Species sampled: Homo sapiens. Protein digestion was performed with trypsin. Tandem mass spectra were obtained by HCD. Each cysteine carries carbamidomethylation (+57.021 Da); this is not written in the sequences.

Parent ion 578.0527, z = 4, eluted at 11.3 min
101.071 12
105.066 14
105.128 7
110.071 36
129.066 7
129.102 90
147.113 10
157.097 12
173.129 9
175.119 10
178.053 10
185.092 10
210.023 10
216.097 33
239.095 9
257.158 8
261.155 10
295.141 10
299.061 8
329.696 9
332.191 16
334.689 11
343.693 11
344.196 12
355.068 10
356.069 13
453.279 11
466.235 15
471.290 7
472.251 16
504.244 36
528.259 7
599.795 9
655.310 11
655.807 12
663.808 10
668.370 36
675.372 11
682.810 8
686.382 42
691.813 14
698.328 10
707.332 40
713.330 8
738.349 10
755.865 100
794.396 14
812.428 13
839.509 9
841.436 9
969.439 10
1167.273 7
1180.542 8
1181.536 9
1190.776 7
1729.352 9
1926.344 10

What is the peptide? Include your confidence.
SQKQITIPSQEQEHSQKANK
Certainty: 99%

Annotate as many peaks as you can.
imm(Q) = 101.071 | imm(H) = 110.071 | y1-H2O = 129.102 | y1 = 147.113 | int(PS-CO) = 157.097 | int(PS) = 185.092 | b2 = 216.097 | int(QK) = 257.158 | y2 = 261.155 | y3 = 332.191 | b6-H2O++ = 334.689 | b6++ = 343.693 | b3 = 344.196 | int(KQIT) = 471.290 | b4 = 472.251 | y13+++ = 504.244 | y10++ = 599.795 | y11-NH3++ = 655.310 | y11-NH3++ M+1 = 655.807 | b6-H2O = 668.370 | y6 = 675.372 | b6 = 686.382 | y12-H2O++ = 698.328 | y12++ = 707.332 | y13++ = 755.865 | y7 = 812.428 | y10-NH3 = 1181.536

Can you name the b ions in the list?
b2, b3, b4 and b6.